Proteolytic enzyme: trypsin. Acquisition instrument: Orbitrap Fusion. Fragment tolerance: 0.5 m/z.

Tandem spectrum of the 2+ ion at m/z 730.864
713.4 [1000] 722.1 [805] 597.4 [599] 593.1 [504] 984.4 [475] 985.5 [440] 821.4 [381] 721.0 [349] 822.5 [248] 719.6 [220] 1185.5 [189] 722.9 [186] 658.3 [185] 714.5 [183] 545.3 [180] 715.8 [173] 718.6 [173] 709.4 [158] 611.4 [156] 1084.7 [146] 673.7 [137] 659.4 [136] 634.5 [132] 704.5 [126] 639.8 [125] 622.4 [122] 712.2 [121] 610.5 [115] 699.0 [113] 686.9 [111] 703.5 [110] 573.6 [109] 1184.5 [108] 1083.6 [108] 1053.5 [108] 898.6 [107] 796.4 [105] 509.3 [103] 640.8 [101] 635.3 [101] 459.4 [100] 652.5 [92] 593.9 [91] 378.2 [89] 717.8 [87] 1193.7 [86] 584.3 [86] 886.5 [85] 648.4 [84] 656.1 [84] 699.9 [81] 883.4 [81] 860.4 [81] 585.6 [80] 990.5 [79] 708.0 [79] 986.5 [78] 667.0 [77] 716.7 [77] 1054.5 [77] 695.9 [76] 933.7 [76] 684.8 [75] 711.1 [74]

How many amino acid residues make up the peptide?
The peptide has 11 residues.

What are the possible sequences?
1. FETVYYIHNFK 99%

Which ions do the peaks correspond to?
[(545.3, "y4"), (658.3, "y5"), (821.4, "y6"), (984.4, "y7"), (1083.6, "y8"), (1184.5, "y9"), (593.1, "y9++"), (378.2, "b3"), (1053.5, "b8"), (622.4, "b5-H2O"), (722.1, "prec-H2O++"), (822.5, "y6 isotope"), (1054.5, "b8 isotope")]

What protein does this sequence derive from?
DUF1995 domain-containing protein (KP509_21G047400, A0A8T2SA16), residues 260 to 270.

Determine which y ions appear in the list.
y4, y5, y6, y7, y8 and y9.

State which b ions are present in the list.
b3 and b8.